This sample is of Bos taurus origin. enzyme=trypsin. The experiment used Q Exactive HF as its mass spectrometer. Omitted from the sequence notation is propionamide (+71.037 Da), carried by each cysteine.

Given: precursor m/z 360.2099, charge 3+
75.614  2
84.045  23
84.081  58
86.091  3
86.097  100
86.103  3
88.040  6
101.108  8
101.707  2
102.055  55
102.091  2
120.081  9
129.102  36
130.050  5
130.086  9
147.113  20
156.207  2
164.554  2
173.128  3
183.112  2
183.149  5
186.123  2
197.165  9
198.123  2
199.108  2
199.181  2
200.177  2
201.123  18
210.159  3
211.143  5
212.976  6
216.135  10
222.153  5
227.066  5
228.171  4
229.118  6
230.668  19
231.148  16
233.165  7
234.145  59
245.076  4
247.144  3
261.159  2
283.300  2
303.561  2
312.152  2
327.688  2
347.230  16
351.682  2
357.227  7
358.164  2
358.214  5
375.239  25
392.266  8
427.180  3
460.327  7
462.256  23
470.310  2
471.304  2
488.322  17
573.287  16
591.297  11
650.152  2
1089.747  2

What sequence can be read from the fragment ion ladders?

For the precursor at m/z 360.2099 in charge state 3+, the neutral mass is 1077.608 Da.

y series from the C-terminal end, starting value H2O + H+ (19.018):
y1 147.113: +128.095 = K
y2 234.145: +87.032 = S
y3 347.230: +113.085 = L/I
y4 462.256: +115.026 = D
y5 591.297: +129.041 = E
From: last y ion; to: whole peptide (MH+); difference: 487.32 = residues not identified by this step

b series, reading in from the N-terminus, initial value a proton (1.007):
b2 228.171: +227.164 = a mass that would fit K + V
b3 375.239: +147.068 = F
b4 488.322: +113.083 = L/I

These steps get as far as <gap 227.164>FLEDLSK, leaving the gaps open. L stands for leucine or isoleucine, which have the same mass.

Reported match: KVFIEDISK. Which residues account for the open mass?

KV accounts for the 227.164 gap (calc. 227.163).
The whole peptide comes to 1077.607 Da, against 1077.608 measured.

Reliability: 99%
Fragment annotation: 147.113 is y1 | 234.145 is y2 | 347.230 is y3 | 462.256 is y4 | 591.297 is y5 | 228.171 is b2 | 375.239 is b3 | 488.322 is b4 | 129.102 is y1-18 | 130.086 is y1-17 | 216.135 is y2-18 | 573.287 is y5-18 | 210.159 is b2-18 | 211.143 is b2-17 | 357.227 is b3-18 | 358.214 is b3-17 | 470.310 is b4-18 | 101.108 is a1 | 200.177 is a2 | 460.327 is a4 | 173.128 is int. IS-28 | 183.112 is int. IS-18 | 201.123 is int. IS | 227.066 is int. ED-18 | 229.118 is int. DI | 233.165 is int. FI-28 | 245.076 is int. ED | 247.144 is int. VF | 261.159 is int. FI | 84.045 is immonium E-18 | 84.081 is immonium K-17 | 86.097 is immonium L/I | 88.040 is immonium D | 102.055 is immonium E | 120.081 is immonium F